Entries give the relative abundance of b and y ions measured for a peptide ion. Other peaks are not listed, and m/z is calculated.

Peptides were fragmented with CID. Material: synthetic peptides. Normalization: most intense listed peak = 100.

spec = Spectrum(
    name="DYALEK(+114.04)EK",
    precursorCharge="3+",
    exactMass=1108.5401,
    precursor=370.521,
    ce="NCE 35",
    ms2={147.11: (2, "y1"), 259.65: (3, "y3 2+"), 276.16: (1, "y2"), 279.10: (28, "b2"), 324.17: (5, "y4 2+"), 350.13: (25, "b3"), 380.71: (31, "y5 2+"), 416.23: (100, "y6 2+"), 417.70: (10, "b6 2+"), 463.22: (4, "b4"), 482.22: (3, "b7 2+"), 497.76: (20, "y7 2+"), 518.29: (8, "y3"), 592.26: (2, "b5"), 647.34: (17, "y4")}
)

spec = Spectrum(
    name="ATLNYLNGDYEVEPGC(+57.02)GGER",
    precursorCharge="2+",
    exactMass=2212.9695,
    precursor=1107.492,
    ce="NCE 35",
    ms2={418.20: (2, "y4"), 545.24: (1, "y10 2+"), 563.28: (2, "b5"), 635.26: (2, "y6"), 676.37: (1, "b6"), 732.31: (100, "y7"), 790.41: (2, "b7"), 861.35: (41, "y8"), 960.42: (11, "y9"), 962.46: (5, "b9"), 964.91: (2, "y17 2+"), 1021.45: (2, "y18 2+"), 1071.97: (2, "y19 2+"), 1089.46: (19, "y10"), 1125.52: (2, "b10"), 1252.53: (8, "y11"), 1254.56: (5, "b11"), 1353.63: (12, "b12"), 1367.55: (3, "y12"), 1424.57: (9, "y13"), 1482.67: (24, "b13"), 1538.62: (10, "y14"), 1651.70: (4, "y15"), 1796.78: (1, "b16"), 1814.77: (1, "y16")}
)

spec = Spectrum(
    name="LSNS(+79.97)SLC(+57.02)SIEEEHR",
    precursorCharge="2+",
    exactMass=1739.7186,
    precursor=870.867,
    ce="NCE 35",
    ms2={312.18: (21, "y2"), 315.17: (3, "b3"), 441.22: (21, "y3"), 450.21: (1, "y7 2+"), 482.16: (4, "b4"), 530.23: (3, "y8 2+"), 569.20: (3, "b5"), 570.26: (39, "y4"), 630.29: (7, "y10 2+"), 682.28: (25, "b6"), 699.31: (100, "y5"), 713.79: (14, "y11 2+"), 770.81: (17, "y12 2+"), 783.81: (3, "b13 2+"), 814.32: (23, "y13 2+"), 842.31: (13, "b7"), 899.42: (61, "y7"), 1042.43: (7, "b9"), 1059.45: (61, "y8"), 1171.47: (5, "b10"), 1172.54: (22, "y9"), 1259.57: (22, "y10"), 1300.51: (4, "b11"), 1426.57: (3, "y11"), 1429.56: (3, "b12"), 1566.61: (11, "b13")}
)

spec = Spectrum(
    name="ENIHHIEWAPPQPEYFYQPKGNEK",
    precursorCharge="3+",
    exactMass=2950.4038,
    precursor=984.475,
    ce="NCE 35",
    ms2={390.20: (1, "y3"), 447.22: (2, "y4"), 494.24: (1, "b4"), 614.30: (4, "b10 2+"), 631.29: (3, "b5"), 637.31: (4, "y10 2+"), 662.83: (1, "b11 2+"), 672.37: (10, "y6"), 726.85: (4, "b12 2+"), 744.38: (5, "b6"), 750.36: (18, "y12 2+"), 775.38: (2, "b13 2+"), 800.43: (2, "y7"), 814.39: (2, "y13 2+"), 839.90: (1, "b14 2+"), 862.92: (4, "y14 2+"), 873.42: (5, "b7"), 911.44: (100, "y15 2+"), 921.43: (4, "b15 2+"), 946.96: (17, "y16 2+"), 963.49: (10, "y8"), 994.97: (1, "b16 2+"), 1040.00: (3, "y17 2+"), 1059.50: (7, "b8"), 1076.50: (2, "b17 2+"), 1104.52: (8, "y18 2+"), 1110.56: (6, "y9"), 1130.54: (40, "b9"), 1140.53: (6, "b18 2+"), 1161.07: (7, "y19 2+"), 1227.59: (2, "b10"), 1229.59: (24, "y20 2+"), 1273.62: (3, "y10"), 1298.12: (2, "y21 2+"), 1354.67: (1, "y22 2+"), 1452.70: (5, "b12"), 1499.72: (15, "y12"), 1724.83: (2, "y14")}
)

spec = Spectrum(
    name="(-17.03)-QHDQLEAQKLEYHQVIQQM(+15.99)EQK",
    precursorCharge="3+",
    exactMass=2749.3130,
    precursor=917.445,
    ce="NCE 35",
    ms2={275.17: (3, "y2"), 303.14: (1, "b5 2+"), 340.16: (2, "y5 2+"), 364.13: (32, "b3"), 404.21: (5, "y3"), 460.73: (1, "y7 2+"), 467.21: (1, "b8 2+"), 492.18: (71, "b4"), 531.25: (2, "b9 2+"), 551.25: (11, "y4"), 574.29: (4, "y9 2+"), 587.80: (8, "b10 2+"), 605.27: (45, "b5"), 642.82: (32, "y10 2+"), 652.32: (7, "b11 2+"), 679.31: (15, "y5"), 724.35: (41, "y11 2+"), 733.85: (4, "b12 2+"), 734.31: (62, "b6"), 788.87: (23, "y12 2+"), 802.38: (50, "b13 2+"), 805.35: (25, "b7"), 807.37: (36, "y6"), 845.42: (23, "y13 2+"), 866.41: (100, "b14 2+"), 909.46: (12, "y14 2+"), 920.45: (9, "y7"), 933.41: (31, "b8"), 972.48: (63, "b16 2+"), 973.49: (30, "y15 2+"), 1009.01: (67, "y16 2+"), 1019.52: (54, "y8"), 1036.51: (43, "b17 2+"), 1061.50: (9, "b9"), 1073.53: (77, "y17 2+"), 1100.54: (26, "b18 2+"), 1130.08: (25, "y18 2+"), 1147.58: (40, "y9"), 1174.06: (6, "b19 2+"), 1174.59: (30, "b10"), 1194.10: (28, "y19 2+"), 1238.58: (44, "b20 2+"), 1251.62: (26, "y20 2+"), 1284.64: (12, "y10"), 1302.61: (28, "b21 2+"), 1303.63: (53, "b11"), 1320.15: (2, "y21 2+"), 1447.70: (6, "y11"), 1466.69: (19, "b12"), 1576.74: (2, "y12"), 1603.75: (5, "b13"), 1943.96: (2, "b16")}
)

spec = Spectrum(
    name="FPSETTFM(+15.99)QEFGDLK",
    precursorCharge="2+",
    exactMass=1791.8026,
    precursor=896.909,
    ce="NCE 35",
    ms2={260.20: (24, "y2"), 332.16: (10, "b3"), 375.22: (10, "y3"), 432.25: (38, "y4"), 461.20: (24, "b4"), 562.25: (19, "b5"), 579.31: (62, "y5"), 663.30: (14, "b6"), 666.81: (14, "y11 2+"), 708.36: (38, "y6"), 774.85: (14, "y13 2+"), 810.37: (19, "b7"), 836.41: (43, "y7"), 957.40: (10, "b8"), 983.45: (67, "y8"), 1085.46: (10, "b9"), 1130.52: (76, "y9"), 1214.50: (38, "b10"), 1231.57: (90, "y10"), 1332.61: (76, "y11"), 1361.57: (14, "b11"), 1461.66: (19, "y12"), 1533.62: (100, "b13"), 1548.69: (43, "y13"), 1646.70: (14, "b14")}
)

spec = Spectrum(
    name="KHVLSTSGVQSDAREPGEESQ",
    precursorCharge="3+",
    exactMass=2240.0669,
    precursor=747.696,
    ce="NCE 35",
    ms2={234.11: (4, "y2"), 363.15: (2, "y3"), 455.26: (2, "b9 2+"), 478.31: (2, "b4"), 519.29: (5, "b10 2+"), 562.81: (3, "b11 2+"), 602.76: (2, "y11 2+"), 620.32: (4, "b12 2+"), 646.27: (36, "y6"), 655.84: (9, "b13 2+"), 666.39: (3, "b6"), 716.32: (2, "y13 2+"), 733.89: (14, "b14 2+"), 775.31: (4, "y7"), 798.41: (100, "b15 2+"), 846.94: (4, "b16 2+"), 875.45: (6, "b17 2+"), 882.39: (2, "y17 2+"), 909.52: (4, "b9"), 931.41: (6, "y8"), 938.93: (2, "y18 2+"), 939.97: (44, "b18 2+"), 1002.45: (3, "y9"), 1004.49: (65, "b19 2+"), 1037.57: (2, "b10"), 1048.01: (46, "b20 2+"), 1117.48: (2, "y10"), 1204.51: (3, "y11"), 1239.63: (1, "b12")}
)

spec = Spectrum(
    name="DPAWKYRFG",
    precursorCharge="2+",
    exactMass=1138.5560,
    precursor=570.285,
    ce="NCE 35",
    ms2={284.12: (1, "b3"), 428.73: (3, "y6 2+"), 459.24: (1, "b7 2+"), 464.25: (6, "y7 2+"), 470.20: (1, "b4"), 512.77: (100, "y8 2+"), 542.27: (6, "y4"), 670.37: (5, "y5"), 856.45: (4, "y6")}
)

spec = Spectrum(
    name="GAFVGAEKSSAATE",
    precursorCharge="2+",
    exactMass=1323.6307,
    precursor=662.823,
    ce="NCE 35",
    ms2={249.11: (38, "y2"), 276.13: (20, "b3"), 320.15: (10, "y3"), 347.17: (13, "y7 2+"), 375.20: (16, "b4"), 391.18: (9, "y4"), 424.22: (1, "b9 2+"), 432.22: (7, "b5"), 447.21: (2, "y9 2+"), 475.72: (12, "y10 2+"), 478.21: (9, "y5"), 503.26: (25, "b6"), 525.26: (11, "y11 2+"), 538.77: (27, "b12 2+"), 565.25: (27, "y6"), 589.30: (86, "b13 2+"), 598.79: (38, "y12 2+"), 632.30: (37, "b7"), 634.31: (8, "y13 2+"), 693.34: (22, "y7"), 760.40: (18, "b8"), 822.38: (36, "y8"), 847.43: (23, "b9"), 893.42: (26, "y9"), 934.46: (36, "b10"), 950.44: (88, "y10"), 1005.50: (46, "b11"), 1049.51: (15, "y11"), 1076.54: (100, "b12"), 1177.58: (11, "b13")}
)

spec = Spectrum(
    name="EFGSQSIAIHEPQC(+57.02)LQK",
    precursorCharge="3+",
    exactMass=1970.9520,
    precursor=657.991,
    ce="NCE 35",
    ms2={387.20: (1, "y6 2+"), 520.25: (6, "y8 2+"), 535.77: (7, "b10 2+"), 549.23: (2, "b5"), 576.80: (7, "y9 2+"), 600.29: (6, "b11 2+"), 612.31: (100, "y10 2+"), 636.26: (3, "b6"), 648.81: (10, "b12 2+"), 668.86: (11, "y11 2+"), 712.37: (65, "y12 2+"), 773.40: (2, "y6"), 776.40: (9, "y13 2+"), 820.38: (3, "b8"), 848.43: (15, "y15 2+"), 849.40: (6, "b15 2+"), 902.44: (1, "y7"), 913.43: (2, "b16 2+"), 1070.53: (3, "b10")}
)

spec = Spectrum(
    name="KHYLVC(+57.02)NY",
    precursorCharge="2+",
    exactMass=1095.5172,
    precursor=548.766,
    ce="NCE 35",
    ms2={182.08: (8, "y1"), 266.16: (15, "b2"), 296.12: (20, "y2"), 401.21: (7, "b6 2+"), 429.22: (29, "b3"), 456.15: (85, "y3"), 458.23: (61, "b7 2+"), 484.72: (5, "y7 2+"), 542.31: (26, "b4"), 555.22: (4, "y4"), 641.38: (100, "b5"), 668.31: (18, "y5"), 801.41: (31, "b6"), 831.37: (22, "y6"), 915.45: (12, "b7"), 968.43: (3, "y7")}
)

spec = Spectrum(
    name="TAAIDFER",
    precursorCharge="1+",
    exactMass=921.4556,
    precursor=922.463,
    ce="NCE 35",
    ms2={304.16: (2, "y2"), 451.23: (100, "y3"), 472.24: (3, "b5"), 566.26: (5, "y4"), 619.31: (2, "b6"), 679.34: (2, "y5"), 748.35: (4, "b7"), 750.38: (11, "y6"), 821.42: (5, "y7")}
)